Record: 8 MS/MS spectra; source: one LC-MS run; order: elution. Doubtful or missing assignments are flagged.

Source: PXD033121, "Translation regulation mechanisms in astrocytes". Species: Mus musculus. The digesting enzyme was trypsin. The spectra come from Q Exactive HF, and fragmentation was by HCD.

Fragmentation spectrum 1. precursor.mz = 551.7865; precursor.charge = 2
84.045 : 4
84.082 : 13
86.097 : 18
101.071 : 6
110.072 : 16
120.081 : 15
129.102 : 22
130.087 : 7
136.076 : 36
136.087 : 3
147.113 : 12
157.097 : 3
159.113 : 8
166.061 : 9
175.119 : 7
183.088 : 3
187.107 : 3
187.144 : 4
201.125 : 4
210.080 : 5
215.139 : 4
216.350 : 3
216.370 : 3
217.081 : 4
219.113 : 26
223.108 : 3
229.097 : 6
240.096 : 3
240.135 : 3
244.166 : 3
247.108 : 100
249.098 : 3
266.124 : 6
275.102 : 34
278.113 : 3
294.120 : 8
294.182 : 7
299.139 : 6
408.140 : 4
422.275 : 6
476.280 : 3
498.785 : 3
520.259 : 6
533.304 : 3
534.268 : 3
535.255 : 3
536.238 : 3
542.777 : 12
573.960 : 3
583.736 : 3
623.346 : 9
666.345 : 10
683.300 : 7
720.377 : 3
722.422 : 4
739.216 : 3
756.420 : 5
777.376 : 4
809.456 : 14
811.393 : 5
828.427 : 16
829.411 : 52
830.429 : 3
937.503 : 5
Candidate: [Formyl]-HQSVFTVTR
Probability: 75%
Marked peaks: y1 175.119, y4 476.280, y5 623.346, y6 722.422, y7 809.456, y8 937.503, b1 166.061, b2 294.120, a2 266.124, parent-H2O++ 542.777, Q-NH3 immonium 84.045, Q immonium 101.071, H immonium 110.072, F immonium 120.081

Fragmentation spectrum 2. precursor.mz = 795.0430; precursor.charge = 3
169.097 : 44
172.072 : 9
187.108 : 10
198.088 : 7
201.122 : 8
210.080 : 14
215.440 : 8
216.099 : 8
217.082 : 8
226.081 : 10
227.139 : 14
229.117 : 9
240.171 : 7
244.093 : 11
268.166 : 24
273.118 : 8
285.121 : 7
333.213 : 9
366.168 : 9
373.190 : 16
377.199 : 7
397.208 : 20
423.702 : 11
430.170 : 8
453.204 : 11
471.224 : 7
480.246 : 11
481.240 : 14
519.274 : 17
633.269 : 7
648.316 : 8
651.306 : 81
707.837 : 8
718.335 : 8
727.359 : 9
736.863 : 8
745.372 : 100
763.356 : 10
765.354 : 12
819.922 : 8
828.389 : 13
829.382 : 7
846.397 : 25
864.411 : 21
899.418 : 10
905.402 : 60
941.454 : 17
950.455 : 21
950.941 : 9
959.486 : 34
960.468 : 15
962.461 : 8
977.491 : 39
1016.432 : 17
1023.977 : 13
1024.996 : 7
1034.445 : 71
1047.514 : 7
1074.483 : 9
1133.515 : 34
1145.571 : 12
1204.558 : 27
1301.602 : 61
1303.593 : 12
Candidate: GYTMSSQLTLPAVEC[Carbamidomethyl]PEGESVK
Probability: 90%
Mods: carbamidomethylation on C15
Monoisotopic mass: 2382.1083 Da
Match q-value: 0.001
Marked peaks: y3 333.213, y5 519.274, y6 648.316, y7 745.372, y7++ 373.190, y8 905.402, y8++ 453.204, y9 1034.445, y10 1133.515, y11 1204.558, y12 1301.602, y12++ 651.306, y7-H2O 727.359, y9-H2O 1016.432, PA internal 169.097, SV internal 187.108, SQ-H2O internal 198.088, VE-CO internal 201.122, SQ internal 216.099, ES internal 217.082, VE internal 229.117, PAV internal 268.166, PAVE internal 397.208

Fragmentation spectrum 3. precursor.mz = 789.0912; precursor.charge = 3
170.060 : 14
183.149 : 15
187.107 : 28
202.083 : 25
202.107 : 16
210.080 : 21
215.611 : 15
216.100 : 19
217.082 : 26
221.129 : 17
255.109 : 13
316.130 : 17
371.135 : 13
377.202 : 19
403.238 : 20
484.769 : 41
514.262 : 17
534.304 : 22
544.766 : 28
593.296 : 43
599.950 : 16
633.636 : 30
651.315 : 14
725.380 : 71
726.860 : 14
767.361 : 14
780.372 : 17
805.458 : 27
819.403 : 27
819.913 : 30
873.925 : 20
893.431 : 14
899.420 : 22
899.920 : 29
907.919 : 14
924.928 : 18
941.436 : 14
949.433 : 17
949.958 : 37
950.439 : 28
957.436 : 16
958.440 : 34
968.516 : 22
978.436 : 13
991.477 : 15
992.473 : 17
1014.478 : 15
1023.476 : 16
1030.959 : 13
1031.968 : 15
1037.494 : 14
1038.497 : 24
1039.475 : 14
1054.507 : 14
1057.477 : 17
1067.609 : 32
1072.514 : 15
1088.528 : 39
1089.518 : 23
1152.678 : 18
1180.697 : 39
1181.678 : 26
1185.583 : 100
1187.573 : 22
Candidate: GPVRAPQVYVLPPPAEEM[Oxidation]TKK[Acetyl]
Probability: 30%
Other contenders: GPVRAPQVYVLPPPAEEM[Oxidation]TK[Acetyl]K 5%
Positional isomers that this scan does not fully resolve.
Marked peaks for the first candidate: y8 991.477, y9 1088.528, y9++ 544.766, y10 1185.583, y10++ 593.296, b8++ 403.238, b9++ 484.769, b10 1067.609, b10++ 534.304, y8 M+1 992.473

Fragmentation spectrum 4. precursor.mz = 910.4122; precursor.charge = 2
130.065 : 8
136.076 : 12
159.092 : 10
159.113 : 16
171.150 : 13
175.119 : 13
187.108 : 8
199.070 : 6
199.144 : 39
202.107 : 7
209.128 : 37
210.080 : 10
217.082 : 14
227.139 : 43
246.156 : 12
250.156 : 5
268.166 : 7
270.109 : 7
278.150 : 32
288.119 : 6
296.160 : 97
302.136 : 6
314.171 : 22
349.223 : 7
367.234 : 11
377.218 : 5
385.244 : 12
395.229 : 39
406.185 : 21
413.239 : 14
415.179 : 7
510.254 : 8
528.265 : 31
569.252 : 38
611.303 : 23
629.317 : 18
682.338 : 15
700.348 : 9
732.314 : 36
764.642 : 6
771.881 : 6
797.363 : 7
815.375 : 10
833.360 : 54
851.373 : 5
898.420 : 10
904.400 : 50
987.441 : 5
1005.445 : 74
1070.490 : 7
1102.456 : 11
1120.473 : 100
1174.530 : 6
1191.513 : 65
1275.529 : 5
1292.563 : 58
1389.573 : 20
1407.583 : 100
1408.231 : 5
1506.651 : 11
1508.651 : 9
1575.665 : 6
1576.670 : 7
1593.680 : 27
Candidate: [Acetyl]-IASVDTADTATYYC[Carbamidomethyl]AR
Probability: 75%
Marked peaks: y1 175.119, y2 246.156, y3 406.185, y4 569.252, y5 732.314, y6 833.360, y7 904.400, y8 1005.445, y9 1120.473, y10 1191.513, y11 1292.563, y12 1407.583, y13 1506.651, y14 1593.680, b2 227.139, b3 314.171, b4 413.239, b5 528.265, b6 629.317, b7 700.348, b8 815.375, y8-H2O 987.441, y9-H2O 1102.456, y11-NH3 1275.529, y12-H2O 1389.573, y14-H2O 1575.665, y14-NH3 1576.670, b2-H2O 209.128, b3-H2O 296.160, b4-H2O 395.229, b5-H2O 510.254, b6-H2O 611.303, b7-H2O 682.338, b8-H2O 797.363, b9-H2O 898.420, b11-H2O 1070.490, a2 199.144, a4 385.244, SV-CO internal 159.113, SV internal 187.108, DT-H2O internal 199.070, DT internal 217.082, DTA-H2O internal 270.109, DTA internal 288.119, SVD internal 302.136, Y immonium 136.076

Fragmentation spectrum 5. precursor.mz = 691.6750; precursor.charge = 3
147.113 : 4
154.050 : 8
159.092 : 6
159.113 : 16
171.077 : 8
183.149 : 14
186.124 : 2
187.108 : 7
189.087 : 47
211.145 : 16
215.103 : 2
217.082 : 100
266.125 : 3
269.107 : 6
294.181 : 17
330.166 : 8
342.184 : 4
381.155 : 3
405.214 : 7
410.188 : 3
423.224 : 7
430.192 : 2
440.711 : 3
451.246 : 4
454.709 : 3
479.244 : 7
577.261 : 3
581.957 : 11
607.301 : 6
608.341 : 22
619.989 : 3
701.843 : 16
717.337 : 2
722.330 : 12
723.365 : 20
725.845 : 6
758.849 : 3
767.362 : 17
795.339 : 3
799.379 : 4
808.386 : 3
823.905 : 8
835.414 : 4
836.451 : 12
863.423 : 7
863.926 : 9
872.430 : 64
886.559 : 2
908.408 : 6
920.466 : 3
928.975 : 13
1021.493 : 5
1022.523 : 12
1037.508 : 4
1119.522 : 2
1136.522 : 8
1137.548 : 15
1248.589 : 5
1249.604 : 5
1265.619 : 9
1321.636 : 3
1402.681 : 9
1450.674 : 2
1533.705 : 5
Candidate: not identified

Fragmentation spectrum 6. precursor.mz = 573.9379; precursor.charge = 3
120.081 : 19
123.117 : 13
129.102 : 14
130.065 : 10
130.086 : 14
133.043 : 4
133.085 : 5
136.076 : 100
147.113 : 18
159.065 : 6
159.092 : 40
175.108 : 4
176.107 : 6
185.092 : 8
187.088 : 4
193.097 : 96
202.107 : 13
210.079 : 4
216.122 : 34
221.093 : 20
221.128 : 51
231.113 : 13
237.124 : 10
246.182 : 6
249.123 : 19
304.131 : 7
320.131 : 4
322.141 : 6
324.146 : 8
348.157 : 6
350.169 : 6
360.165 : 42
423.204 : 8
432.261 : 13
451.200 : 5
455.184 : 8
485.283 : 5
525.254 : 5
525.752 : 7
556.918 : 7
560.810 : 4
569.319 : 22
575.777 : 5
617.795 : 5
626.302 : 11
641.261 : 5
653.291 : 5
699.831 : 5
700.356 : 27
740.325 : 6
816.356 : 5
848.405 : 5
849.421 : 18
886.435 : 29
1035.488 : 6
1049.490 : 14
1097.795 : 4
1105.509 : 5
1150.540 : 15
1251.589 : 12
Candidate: GYTFTTYWMHWVK
Probability: 99%
Mods: none
Monoisotopic mass: 1718.7915 Da
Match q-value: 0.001
Organism: Mus musculus
Marked peaks: y1 147.113, y2 246.182, y3 432.261, y4 569.319, y5 700.356, y6 886.435, y7 1049.490, y7++ 525.254, y8 1150.540, y8++ 575.777, y9 1251.589, y9++ 626.302, y10++ 699.831, b2 221.093, b3 322.141, y1-H2O 129.102, y1-NH3 130.086, y9-NH3++ 617.795, b3-H2O 304.131, b4-H2O 451.200, b6-H2O 653.291, b7-H2O 816.356, a2 193.097, TF-CO internal 221.128, TF-H2O internal 231.113, TF internal 249.123, HW internal 324.146, TFT internal 350.169, WMH internal 455.184, WMHW internal 641.261, F immonium 120.081, Y immonium 136.076, W immonium 159.092

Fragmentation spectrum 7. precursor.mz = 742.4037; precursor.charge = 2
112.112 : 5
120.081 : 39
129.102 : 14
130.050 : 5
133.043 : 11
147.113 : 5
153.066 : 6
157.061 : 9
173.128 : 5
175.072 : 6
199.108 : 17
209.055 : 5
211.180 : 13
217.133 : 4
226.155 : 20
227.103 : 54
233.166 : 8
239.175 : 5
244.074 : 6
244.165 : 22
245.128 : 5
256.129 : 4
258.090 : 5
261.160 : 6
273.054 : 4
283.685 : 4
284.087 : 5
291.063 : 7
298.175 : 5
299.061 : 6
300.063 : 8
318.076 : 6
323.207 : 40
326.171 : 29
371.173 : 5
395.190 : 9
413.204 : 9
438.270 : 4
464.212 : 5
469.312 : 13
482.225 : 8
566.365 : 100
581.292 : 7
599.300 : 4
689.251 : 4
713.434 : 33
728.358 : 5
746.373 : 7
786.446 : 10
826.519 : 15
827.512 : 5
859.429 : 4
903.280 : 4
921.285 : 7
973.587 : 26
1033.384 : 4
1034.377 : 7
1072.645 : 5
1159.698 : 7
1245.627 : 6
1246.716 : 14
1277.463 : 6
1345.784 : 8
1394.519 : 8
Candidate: none found

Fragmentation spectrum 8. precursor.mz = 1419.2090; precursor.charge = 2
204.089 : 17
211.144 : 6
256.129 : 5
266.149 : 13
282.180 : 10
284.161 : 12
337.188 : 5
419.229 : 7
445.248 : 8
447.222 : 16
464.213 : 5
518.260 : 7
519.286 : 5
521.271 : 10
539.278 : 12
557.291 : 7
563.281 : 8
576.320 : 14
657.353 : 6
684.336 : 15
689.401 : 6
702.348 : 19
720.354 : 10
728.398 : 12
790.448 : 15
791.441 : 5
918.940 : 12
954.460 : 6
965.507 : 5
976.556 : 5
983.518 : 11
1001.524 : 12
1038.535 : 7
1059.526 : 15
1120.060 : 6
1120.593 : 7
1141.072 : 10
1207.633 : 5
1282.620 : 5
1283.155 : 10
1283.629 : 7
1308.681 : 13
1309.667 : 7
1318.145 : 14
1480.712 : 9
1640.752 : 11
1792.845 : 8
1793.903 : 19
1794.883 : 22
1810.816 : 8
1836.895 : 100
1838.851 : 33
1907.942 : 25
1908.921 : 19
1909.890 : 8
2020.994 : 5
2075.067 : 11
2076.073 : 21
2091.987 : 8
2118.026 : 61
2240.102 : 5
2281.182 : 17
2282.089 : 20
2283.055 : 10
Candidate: TTAPSVYPLAPVC[Carbamidomethyl]GDTSGSSVTLGC[Carbamidomethyl]LVK
Probability: 75%
Marked peaks: y4 519.286, y5 576.320, y6 689.401, y7 790.448, y9 976.556, y11 1120.593, y12 1207.633, y13 1308.681, y15 1480.712, y16 1640.752, y18 1836.895, y18++ 918.940, y19 1907.942, y19++ 954.460, y20 2020.994, y21 2118.026, y21++ 1059.526, y22++ 1141.072, y25++ 1282.620, y26++ 1318.145, b6 557.291, b7 720.354, b10 1001.524, y26-NH3++ 1309.667, b3-H2O 256.129, b6-H2O 539.278, b7-H2O 702.348, b10-H2O 983.518, PL internal 211.144, PSV-H2O internal 266.149, PLA internal 282.180, PSV internal 284.161, PSVY internal 447.222